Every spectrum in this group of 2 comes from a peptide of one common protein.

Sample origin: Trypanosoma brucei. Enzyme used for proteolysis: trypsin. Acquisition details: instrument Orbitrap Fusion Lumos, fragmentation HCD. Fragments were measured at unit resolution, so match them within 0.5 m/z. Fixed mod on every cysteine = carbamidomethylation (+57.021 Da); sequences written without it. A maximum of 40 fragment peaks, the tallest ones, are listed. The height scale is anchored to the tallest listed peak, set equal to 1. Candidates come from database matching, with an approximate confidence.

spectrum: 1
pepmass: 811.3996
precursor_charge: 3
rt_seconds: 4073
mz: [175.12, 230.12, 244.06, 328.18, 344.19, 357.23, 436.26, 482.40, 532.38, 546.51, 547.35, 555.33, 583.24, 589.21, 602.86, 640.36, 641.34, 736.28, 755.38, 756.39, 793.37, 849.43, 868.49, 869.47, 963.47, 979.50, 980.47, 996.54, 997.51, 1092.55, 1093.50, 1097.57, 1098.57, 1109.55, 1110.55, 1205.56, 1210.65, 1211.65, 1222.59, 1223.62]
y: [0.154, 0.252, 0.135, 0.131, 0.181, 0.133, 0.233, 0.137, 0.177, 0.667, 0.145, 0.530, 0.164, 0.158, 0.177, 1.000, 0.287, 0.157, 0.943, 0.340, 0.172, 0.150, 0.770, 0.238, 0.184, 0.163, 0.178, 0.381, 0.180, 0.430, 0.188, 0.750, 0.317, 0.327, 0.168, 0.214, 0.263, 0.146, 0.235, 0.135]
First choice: QEQEHTLNELLTQLDGFSSSR - 0.99
Matched peaks: y1 175.12 | y4 436.26 | y5 583.24 | y6 640.36 | y7 755.38 | y8 868.49 | y9 996.54 | y10 1097.57 | y11 1210.65 | b8 980.47 | b9 1109.55 | b9²⁺ 555.33 | b10 1222.59 | y9-NH3 979.50 | b6-NH3 736.28 | b7-NH3 849.43 | b8-NH3 963.47 | b9-NH3 1092.55 | b10-NH3 1205.56 | b10-H2O²⁺ 602.86 | a2 230.12 | y6 13C 641.34 | y7 13C 756.39 | y8 13C 869.47 | y9 13C 997.51 | b9-NH3 13C 1093.50 | y10 13C 1098.57 | b9 13C 1110.55 | y11 13C 1211.65 | b10 13C 1223.62

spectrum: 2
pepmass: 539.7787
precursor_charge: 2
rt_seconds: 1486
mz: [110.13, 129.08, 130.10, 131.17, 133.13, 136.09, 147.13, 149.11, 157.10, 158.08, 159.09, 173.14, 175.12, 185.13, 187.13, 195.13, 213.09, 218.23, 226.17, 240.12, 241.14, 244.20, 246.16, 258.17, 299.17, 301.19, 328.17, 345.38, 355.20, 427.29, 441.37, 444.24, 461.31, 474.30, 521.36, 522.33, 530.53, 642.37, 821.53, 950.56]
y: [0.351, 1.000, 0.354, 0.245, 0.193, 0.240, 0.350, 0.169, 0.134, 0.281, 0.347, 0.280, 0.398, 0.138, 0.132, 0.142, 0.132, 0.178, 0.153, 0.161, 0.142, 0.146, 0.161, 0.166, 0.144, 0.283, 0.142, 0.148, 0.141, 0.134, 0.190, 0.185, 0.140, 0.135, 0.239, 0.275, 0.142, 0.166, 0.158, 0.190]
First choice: KEEMETLAK - 0.99
Matched peaks: y1 147.13 | y2 218.23 | y7 821.53 | y8 950.56 | b2 258.17 | y1-H2O 129.08 | b2-H2O 240.12

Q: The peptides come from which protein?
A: ATP-dependent zinc metallopeptidase, putative (Tb04.1D20.320, Q57Y25).

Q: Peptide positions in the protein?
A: QEQEHTLNELLTQLDGFSSSR (426-446), KEEMETLAK (838-846).

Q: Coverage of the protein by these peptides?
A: 30 of 877 residues (3%).